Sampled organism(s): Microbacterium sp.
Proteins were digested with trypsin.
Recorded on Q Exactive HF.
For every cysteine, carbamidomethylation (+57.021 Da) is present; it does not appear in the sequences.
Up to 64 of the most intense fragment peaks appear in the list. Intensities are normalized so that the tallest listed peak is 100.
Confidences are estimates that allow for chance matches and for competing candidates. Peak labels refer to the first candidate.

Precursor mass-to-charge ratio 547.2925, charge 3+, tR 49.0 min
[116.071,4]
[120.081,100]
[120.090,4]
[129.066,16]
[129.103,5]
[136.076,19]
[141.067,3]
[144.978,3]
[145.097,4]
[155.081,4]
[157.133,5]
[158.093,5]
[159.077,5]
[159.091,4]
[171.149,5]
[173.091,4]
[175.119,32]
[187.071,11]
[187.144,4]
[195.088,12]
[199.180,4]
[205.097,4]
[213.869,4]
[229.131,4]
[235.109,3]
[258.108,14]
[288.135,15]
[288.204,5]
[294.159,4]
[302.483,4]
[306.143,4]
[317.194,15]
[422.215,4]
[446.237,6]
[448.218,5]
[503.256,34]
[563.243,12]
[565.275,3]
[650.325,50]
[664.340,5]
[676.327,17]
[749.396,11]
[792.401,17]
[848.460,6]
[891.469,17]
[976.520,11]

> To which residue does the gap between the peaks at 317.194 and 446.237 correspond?
Taking the difference yields 129.043, in agreement with glutamate (E), residue mass 129.043.

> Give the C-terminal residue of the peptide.
R = arginine.

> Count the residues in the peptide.
16 residues in total.

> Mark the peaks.
120.081 imm F; 650.325 y6; 503.256 y5; 175.119 y1; 891.469 b9; 792.401 b8; 129.066 b2; 317.194 y3; 258.108 b3; 195.088 GH internal; 187.071 GE internal; 976.520 y9; 749.396 y7; 848.460 y8; 446.237 y4; 158.093 y1-NH3; 664.340 b7; 159.077 GE-CO internal; 229.131 y2-NH3; 422.215 GHVQ internal; 294.159 GHV internal; 205.097 FG internal; 565.275 b6

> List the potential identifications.
AGEIGHVQVVFGEAAR 99%

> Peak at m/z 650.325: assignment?
It is y6 at m/z 650.325: the last 6 residues (FGEAAR), charge 1+.

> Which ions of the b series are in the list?
b2, b3, b6, b7, b8 and b9.

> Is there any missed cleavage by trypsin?
It has none.

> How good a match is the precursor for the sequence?
Error +4.8 ppm vs. calculated m/z 547.2899.